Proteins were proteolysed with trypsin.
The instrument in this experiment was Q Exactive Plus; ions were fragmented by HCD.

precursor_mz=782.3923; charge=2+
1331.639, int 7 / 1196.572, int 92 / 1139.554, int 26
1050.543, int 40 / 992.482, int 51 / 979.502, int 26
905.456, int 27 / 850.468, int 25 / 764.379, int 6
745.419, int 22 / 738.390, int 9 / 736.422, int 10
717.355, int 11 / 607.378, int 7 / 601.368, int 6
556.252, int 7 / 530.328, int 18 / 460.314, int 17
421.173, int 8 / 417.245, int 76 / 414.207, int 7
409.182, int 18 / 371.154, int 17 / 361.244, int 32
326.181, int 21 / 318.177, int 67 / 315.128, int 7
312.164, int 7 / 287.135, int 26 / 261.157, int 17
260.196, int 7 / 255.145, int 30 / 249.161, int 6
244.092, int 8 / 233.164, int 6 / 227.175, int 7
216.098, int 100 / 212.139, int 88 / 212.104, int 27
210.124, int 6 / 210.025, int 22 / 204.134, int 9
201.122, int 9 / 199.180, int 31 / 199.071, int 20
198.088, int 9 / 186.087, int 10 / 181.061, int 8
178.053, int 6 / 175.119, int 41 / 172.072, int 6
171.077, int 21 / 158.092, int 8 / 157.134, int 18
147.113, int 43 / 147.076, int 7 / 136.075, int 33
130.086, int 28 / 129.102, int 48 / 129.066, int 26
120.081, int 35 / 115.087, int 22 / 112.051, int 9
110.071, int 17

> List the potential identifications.
GGPRGFSC[+57.0215]GSAIVGGGK (prob. 0.99)

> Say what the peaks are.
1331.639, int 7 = ? / 1196.572, int 92 = y13 / 1139.554, int 26 = y12
1050.543, int 40 = ? / 992.482, int 51 = y11 / 979.502, int 26 = ?
905.456, int 27 = y10 / 850.468, int 25 = ? / 764.379, int 6 = ?
745.419, int 22 = y9 / 738.390, int 9 = ? / 736.422, int 10 = ?
717.355, int 11 = ? / 607.378, int 7 = ? / 601.368, int 6 = y7
556.252, int 7 = ? / 530.328, int 18 = y6 / 460.314, int 17 = ?
421.173, int 8 = ? / 417.245, int 76 = y5 / 414.207, int 7 = ?
409.182, int 18 = ? / 371.154, int 17 = ? / 361.244, int 32 = ?
326.181, int 21 = ? / 318.177, int 67 = y4 / 315.128, int 7 = ?
312.164, int 7 = ? / 287.135, int 26 = ? / 261.157, int 17 = y3
260.196, int 7 = ? / 255.145, int 30 = ? / 249.161, int 6 = ?
244.092, int 8 = ? / 233.164, int 6 = ? / 227.175, int 7 = ?
216.098, int 100 = int GSA / 212.139, int 88 = ? / 212.104, int 27 = b3
210.124, int 6 = ? / 210.025, int 22 = ? / 204.134, int 9 = y2
201.122, int 9 = ? / 199.180, int 31 = ? / 199.071, int 20 = ?
198.088, int 9 = int GSA-H2O / 186.087, int 10 = ? / 181.061, int 8 = ?
178.053, int 6 = ? / 175.119, int 41 = ? / 172.072, int 6 = int GGG
171.077, int 21 = ? / 158.092, int 8 = ? / 157.134, int 18 = ?
147.113, int 43 = y1 / 147.076, int 7 = ? / 136.075, int 33 = ?
130.086, int 28 = y1-NH3 / 129.102, int 48 = y1-H2O / 129.066, int 26 = ?
120.081, int 35 = F immonium / 115.087, int 22 = ? / 112.051, int 9 = ?
110.071, int 17 = ?

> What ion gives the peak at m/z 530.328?
The peak at m/z 530.328 is y6: the last 6 residues (IVGGGK), charge 1+.

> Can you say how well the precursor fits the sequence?
Against the calculated m/z of 782.3885, the error is +4.9 ppm.

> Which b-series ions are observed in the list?
b3.